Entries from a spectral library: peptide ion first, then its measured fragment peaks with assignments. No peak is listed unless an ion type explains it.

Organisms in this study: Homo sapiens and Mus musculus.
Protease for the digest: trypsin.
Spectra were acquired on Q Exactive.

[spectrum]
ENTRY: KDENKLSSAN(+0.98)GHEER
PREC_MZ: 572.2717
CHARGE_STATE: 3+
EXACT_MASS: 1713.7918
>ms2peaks
#1 627.285: I = 100.00 y5
#2 566.595: I = 98.55 p-NH3+++
#3 742.311: I = 96.20 y6
#4 615.311: I = 81.54 b5
#5 987.414: I = 79.05 y9
#6 314.148: I = 60.95 y5++
#7 793.854: I = 52.31 y14++
#8 304.161: I = 50.68 y2
#9 175.119: I = 50.36 y1
#10 900.376: I = 46.65 y8
#11 226.119: I = 39.93 b2-H2O
#12 813.352: I = 38.51 y7
#13 535.759: I = 35.77 b10-H2O++
#14 371.659: I = 27.87 y6++
#15 433.204: I = 26.54 y3
#16 566.268: I = 26.06 p-H2O+++
#17 407.179: I = 23.91 y7++
#18 544.761: I = 23.46 b10++
Assignment confidence: almost certain, 99%